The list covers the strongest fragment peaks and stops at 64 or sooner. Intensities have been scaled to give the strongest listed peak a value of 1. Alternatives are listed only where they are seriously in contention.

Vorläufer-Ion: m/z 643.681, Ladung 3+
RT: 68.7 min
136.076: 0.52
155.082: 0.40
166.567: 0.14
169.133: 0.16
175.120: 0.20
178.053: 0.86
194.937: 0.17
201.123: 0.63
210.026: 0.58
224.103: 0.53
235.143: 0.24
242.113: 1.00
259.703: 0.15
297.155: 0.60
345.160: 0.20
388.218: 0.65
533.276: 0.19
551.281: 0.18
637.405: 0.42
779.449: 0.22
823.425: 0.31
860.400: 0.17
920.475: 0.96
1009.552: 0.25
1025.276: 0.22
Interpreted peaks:
y(4)	388.218
y(5)	551.281
y(8)	823.425
y(9)	920.475
b(2)	155.082
b(3)	242.113
b(10)	1009.552
y(5)-H2O	533.276
b(3)-H2O	224.103
int(AQP)	297.155
int(PVKLAQ)	637.405
imm Y	136.076
Leading candidate: GPSMPVKLAQPSGKYPSGK
Probability correct: 0.90
Molecular formula: C86H141N23O25S; Intensity explained: 60%; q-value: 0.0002; Protein: Uncharacterized protein (LtaPh_3224700, A0A640KQ02); Residues: 239-257; Organism: Leishmania tarentolae; Measured neutral mass: 1928.021 Da

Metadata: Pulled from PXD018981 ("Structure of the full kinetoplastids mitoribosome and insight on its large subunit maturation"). The study's record names Leishmania tarentolae and Trypanosoma cruzi cruzi. Cleavage enzyme: trypsin. Tandem mass spectra were obtained on Q Exactive.